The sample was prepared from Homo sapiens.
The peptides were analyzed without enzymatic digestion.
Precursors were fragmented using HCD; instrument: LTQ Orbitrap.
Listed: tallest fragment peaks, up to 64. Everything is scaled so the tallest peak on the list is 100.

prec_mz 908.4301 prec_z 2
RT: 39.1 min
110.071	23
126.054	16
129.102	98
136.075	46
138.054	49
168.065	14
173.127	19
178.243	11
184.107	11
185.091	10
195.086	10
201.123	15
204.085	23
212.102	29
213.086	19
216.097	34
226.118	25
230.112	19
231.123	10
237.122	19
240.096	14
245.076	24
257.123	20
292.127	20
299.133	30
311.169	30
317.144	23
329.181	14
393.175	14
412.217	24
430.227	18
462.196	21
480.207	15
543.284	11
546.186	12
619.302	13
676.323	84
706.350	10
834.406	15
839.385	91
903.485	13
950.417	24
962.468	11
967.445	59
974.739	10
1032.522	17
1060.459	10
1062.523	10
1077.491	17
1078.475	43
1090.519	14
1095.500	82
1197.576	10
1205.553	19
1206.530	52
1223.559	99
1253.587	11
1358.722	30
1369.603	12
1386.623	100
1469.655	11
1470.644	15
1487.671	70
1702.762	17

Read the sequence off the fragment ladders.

Taking the precursor at m/z 908.4301 with its charge of 2+, we get a neutral mass of 1814.846 Da.

y ladder from the C-terminus, baseline water + proton = 19.018:
y ion 619.302: +600.284 = a gap, not read here
y ion 676.323: +57.021 = G
y ion 839.385: +163.062 = Y
y ion 967.445: +128.060 = Q
y ion 1095.500: +128.055 = Q
y ion 1223.559: +128.059 = Q
y ion 1386.623: +163.064 = Y
y ion 1487.671: +101.048 = T
y ion 1702.762: +215.091 = perhaps N + T, or Q + S (order unknown)
From the last y ion to the whole peptide (MH+): 113.09 = L/I

For the b series, read from the N-terminus and start from a proton (1.007):
b2 201.123: +200.116 = perhaps L/I + S, or T + V (order unknown)
b3 329.181: +128.058 = Q
b4 430.227: +101.046 = T

Between the cleavages of b 201.123 and y 1702.762, by the precursor mass: 87.02 = S

Combined: LSQTYQQQYG[600.284]. These steps give only the mass of each gap. I and L are not distinguished.

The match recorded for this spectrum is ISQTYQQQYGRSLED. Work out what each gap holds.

600.284 Da is RSLED, whose residues add up to 600.287.
The peptide's calculated mass is 1814.844 Da.

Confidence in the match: firm, 99%
Fragment annotation:
619.30 → y5
676.32 → y6
839.39 → y7
967.45 → y8
1095.50 → y9
1223.56 → y10
1386.62 → y11
1487.67 → y12
1702.76 → y14
201.12 → b2
329.18 → b3
430.23 → b4
245.08 → y2-H2O
950.42 → y8-NH3
1077.49 → y9-H2O
1078.48 → y9-NH3
1205.55 → y10-H2O
1206.53 → y10-NH3
1369.60 → y11-NH3
1469.66 → y12-H2O
1470.64 → y12-NH3
311.17 → b3-H2O
412.22 → b4-H2O
173.13 → a2
212.10 → internal-QT-H2O
216.10 → internal-SQ
230.11 → internal-QT
257.12 → internal-QQ
292.13 → internal-YQ
299.13 → internal-SQT-H2O
317.14 → internal-SQT
393.18 → internal-QTY
480.21 → internal-SQTY
136.08 → imm. Y